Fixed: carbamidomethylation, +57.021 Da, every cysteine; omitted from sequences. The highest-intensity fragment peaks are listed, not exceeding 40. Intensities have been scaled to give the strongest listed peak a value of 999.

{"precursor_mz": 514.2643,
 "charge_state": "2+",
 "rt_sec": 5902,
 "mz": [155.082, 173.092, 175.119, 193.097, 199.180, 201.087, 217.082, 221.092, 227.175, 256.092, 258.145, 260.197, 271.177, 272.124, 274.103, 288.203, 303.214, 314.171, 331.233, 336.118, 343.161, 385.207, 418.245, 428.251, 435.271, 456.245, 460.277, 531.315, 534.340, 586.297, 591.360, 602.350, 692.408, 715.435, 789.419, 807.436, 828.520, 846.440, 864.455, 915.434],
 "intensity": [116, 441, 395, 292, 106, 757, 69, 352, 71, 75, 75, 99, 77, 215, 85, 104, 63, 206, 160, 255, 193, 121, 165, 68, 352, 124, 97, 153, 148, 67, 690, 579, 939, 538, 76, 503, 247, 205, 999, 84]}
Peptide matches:
1. YGDTGVFLR - 99%
PTMs: none | Chemical formula: C47H70N12O14 | Calculated monoisotopic mass: 1026.5134 Da | Intensity explained: 57% | Bonds covered: 8 of 8 | Source protein: DUF1302 domain-containing protein (PA3923, Q9HX90) | Species: Pseudomonas aeruginosa | Measured neutral mass: 1026.514 Da
Peak labels:
m/z 175.12: y1+
m/z 288.20: y2+
m/z 435.27: y3+
m/z 534.34: y4+
m/z 591.36: y5+
m/z 692.41: y6+
m/z 807.44: y7+
m/z 864.46: y8+
m/z 221.09: b2+
m/z 336.12: b3+
m/z 271.18: y2-NH3+
m/z 418.25: y3-NH3+
m/z 789.42: y7-H2O+
m/z 846.44: y8-H2O+
m/z 193.10: a2+
m/z 217.08: DT internal
m/z 256.09: GDT-H2O internal
m/z 258.15: TGV internal
m/z 274.10: GDT internal
Apparently also in the isolation window: AEILAAEALK, charge 2, m/z 514.80; its peaks: b2+ 201.09, y2+ 260.20, b3+ 314.17, y3+ 331.23, y4+ 460.28, y5+ 531.32, y6+ 602.35, y7+ 715.44, y8+ 828.52

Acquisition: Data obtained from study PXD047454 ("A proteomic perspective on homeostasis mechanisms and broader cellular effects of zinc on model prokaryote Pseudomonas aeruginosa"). Taxonomy: Pseudomonas aeruginosa PAO1. Proteomic study of how zinc availability affects Pseudomonas aeruginosa, comparing cultures grown in M9 minimal medium with or without 14.2 µM added Zn2+. Strain MPAO1 and a cntM knockout unable to make the zinc-complexing metabolite pseudopaline were used, with biological triplicates analysed by both DDA and DIA. Experimental condition: material: cells; medium: M9 minimal medium; time: 16 h (mid-log phase). The peptides come from proteins digested with trypsin. The spectra were recorded on Q Exactive.